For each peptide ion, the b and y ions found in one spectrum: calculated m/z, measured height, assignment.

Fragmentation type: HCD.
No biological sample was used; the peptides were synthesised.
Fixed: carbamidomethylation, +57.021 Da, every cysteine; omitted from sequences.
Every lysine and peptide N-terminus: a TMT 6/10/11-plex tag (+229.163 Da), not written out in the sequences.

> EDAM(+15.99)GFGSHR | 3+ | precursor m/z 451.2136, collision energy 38
[156.593,2] y2++
[175.119,34] y1
[200.109,2] y3++
[228.619,6] y4++
[302.154,5] y5++
[312.178,8] y2
[330.664,2] y6++
[359.213,7] b1
[399.210,12] y3
[456.231,87] y4
[474.240,75] b2
[545.277,100] b3
[603.300,17] y5
[660.321,38] y6
[692.312,8] b4
[749.334,12] b5

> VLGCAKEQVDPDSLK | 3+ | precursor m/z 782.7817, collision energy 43
[329.239,100] b1
[376.276,84] y1
[442.323,31] b2
[489.360,14] y2
[499.344,18] b3
[544.339,8] b6++
[576.392,70] y3
[608.860,13] b7++
[659.375,25] b4
[672.889,12] b8++
[691.419,9] y4
[730.412,14] b5
[779.937,11] b10++
[788.472,67] y5
[903.498,8] y6
[1002.567,3] y7
[1087.670,2] b6

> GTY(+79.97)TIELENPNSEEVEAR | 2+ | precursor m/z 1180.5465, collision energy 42
[175.119,100] y1
[246.156,99] y2
[287.192,64] b1
[388.239,58] b2
[474.267,42] y4
[603.310,38] y5
[631.269,27] b3
[732.317,59] b4
[819.384,14] y7
[845.401,44] b5
[974.443,59] b6
[1030.480,62] y9
[1087.527,33] b7
[1144.523,45] y10
[1216.570,16] b8
[1273.566,24] y11
[1330.613,23] b9
[1386.650,25] y12
[1515.692,10] y13

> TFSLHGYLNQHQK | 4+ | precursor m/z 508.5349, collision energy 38
[321.200,27] y3++
[331.218,16] b1
[376.276,100] y1
[385.230,6] y4++
[408.234,15] b5++
[436.745,33] b6++
[442.251,15] y5++
[451.912,10] y9+++
[498.793,8] y6++
[504.334,92] y2
[518.277,41] b7++
[565.318,26] b3
[574.819,20] b8++
[580.325,6] y7++
[608.835,33] y8++
[631.840,30] b9++
[641.393,26] y3
[677.365,14] y9++
[678.402,9] b4
[695.869,18] b10++
[815.461,7] b5
[872.483,5] b6

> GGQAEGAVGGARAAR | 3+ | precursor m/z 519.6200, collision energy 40
[175.119,71] y1
[246.156,5] y2
[272.669,4] y5++
[287.192,7] b1
[301.180,4] y6++
[317.193,16] y3
[329.691,12] y7++
[344.213,11] b2
[379.225,15] y8++
[414.744,7] y9++
[443.254,51] y10++
[472.272,74] b3
[507.776,5] y11++
[543.309,85] b4
[601.353,14] y6
[607.323,5] y13++
[620.833,11] b12++
[635.834,12] y14++
[656.352,8] b13++
[658.374,25] y7
[672.351,36] b5
[691.871,23] b14++
[729.373,100] b6
[757.443,11] y8
[800.410,63] b7
[828.480,3] y9
[885.501,14] y10
[899.478,5] b8
[1014.544,7] y11
[1085.581,7] y12

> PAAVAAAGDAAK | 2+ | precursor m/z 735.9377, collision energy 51
[327.223,7] b1
[376.276,28] y1
[398.260,100] b2
[447.313,13] y2
[469.297,92] b3
[518.350,18] y3
[568.366,35] b4
[633.377,2] y4
[639.403,23] b5
[690.398,3] y5
[710.440,7] b6
[761.435,2] y6
[781.477,2] b7
[832.473,2] y7
[903.510,2] y8
[953.525,2] b9

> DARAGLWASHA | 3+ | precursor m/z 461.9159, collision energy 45
[227.114,79] y2
[286.671,28] b3++
[314.146,15] y3
[322.190,5] b4++
[345.197,97] b1
[350.701,48] b5++
[385.183,4] y4
[407.243,80] b6++
[416.234,20] b2
[500.282,100] b7++
[535.801,38] b8++
[572.335,2] b3
[579.317,10] b9++
[700.394,6] b5
[813.478,22] b6
[999.557,5] b7
[1070.594,2] b8

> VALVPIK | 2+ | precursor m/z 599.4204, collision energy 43
[329.239,42] b1
[376.276,49] y1
[400.276,70] b2
[489.360,7] y2
[513.360,80] b3
[586.413,100] y3
[612.428,36] b4
[685.481,12] y4
[798.565,3] y5
[822.565,1] b6
[869.602,5] y6

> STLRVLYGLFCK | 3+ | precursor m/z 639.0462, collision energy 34
[268.657,13] y2++
[317.202,14] b1
[342.191,40] y3++
[344.221,55] b4++
[376.276,52] y1
[393.755,8] b5++
[398.733,6] y4++
[418.250,11] b2
[450.297,26] b6++
[508.775,5] y6++
[531.334,10] b3
[531.829,25] b7++
[536.306,100] y2
[560.340,28] b8++
[565.318,4] y7++
[616.882,52] b9++
[683.375,90] y3
[690.416,36] b10++
[692.902,5] y9++
[749.444,13] y10++
[796.459,17] y4
[799.968,13] y11++
[853.480,53] y5
[1016.544,18] y6
[1062.651,5] b7
[1129.628,7] y7
[1228.696,6] y8
[1232.756,6] b9

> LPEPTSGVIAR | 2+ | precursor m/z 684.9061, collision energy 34
[175.119,12] y1
[343.254,88] b1
[400.735,5] y8++
[569.350,15] b3
[800.462,27] y8
[911.504,7] b7
[929.505,2] y9
[1010.572,7] b8
[1026.558,100] y10
[1194.693,2] b10

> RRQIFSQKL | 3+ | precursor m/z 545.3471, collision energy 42
[132.102,10] y1
[271.690,27] b2++
[335.719,24] b3++
[352.729,13] y4++
[386.271,18] b1
[392.261,6] b4++
[465.795,12] b5++
[489.360,78] y2
[509.311,28] b6++
[542.372,9] b2
[573.341,43] b7++
[617.418,37] y3
[624.885,16] y8++
[704.450,100] y4
[851.519,42] y5
[964.603,9] y6
[1092.661,12] y7
[1145.674,21] b7